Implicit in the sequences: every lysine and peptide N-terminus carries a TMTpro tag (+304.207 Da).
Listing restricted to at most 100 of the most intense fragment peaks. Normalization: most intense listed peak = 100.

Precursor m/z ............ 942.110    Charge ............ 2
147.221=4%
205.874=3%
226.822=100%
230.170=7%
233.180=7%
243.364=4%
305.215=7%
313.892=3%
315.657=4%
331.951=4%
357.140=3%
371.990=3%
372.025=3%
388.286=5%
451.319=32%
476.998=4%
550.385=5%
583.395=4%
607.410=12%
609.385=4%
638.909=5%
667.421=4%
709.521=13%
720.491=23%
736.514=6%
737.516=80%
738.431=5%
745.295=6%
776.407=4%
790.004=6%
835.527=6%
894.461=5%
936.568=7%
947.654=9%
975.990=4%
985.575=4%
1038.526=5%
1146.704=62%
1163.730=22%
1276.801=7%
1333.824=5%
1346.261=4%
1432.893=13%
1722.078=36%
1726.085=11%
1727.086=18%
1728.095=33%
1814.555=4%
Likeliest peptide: KPITDLGVK
Match probability: 99%
PTMs: only the fixed ones; Molecular formula: C68[13C]21H154N14[15N]6O22; Backbone bonds with an ion: 7 of 8; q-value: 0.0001; Residues whose order the peaks leave open: P2-I3
Assignments: 305.22 is whole tag, 451.32 is y1, 550.39 is y2, 607.41 is y3, 638.91 is b6^2, 667.42 is b7^2, 709.52 is a1, 720.49 is y4, 737.52 is b1, 835.53 is y5, 936.57 is y6, 947.65 is b3, 1146.70 is y8, 1163.73 is b5, 1276.80 is b6, 1333.82 is b7, 1432.89 is b8

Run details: Digestion: trypsin. Run on Orbitrap Fusion Lumos.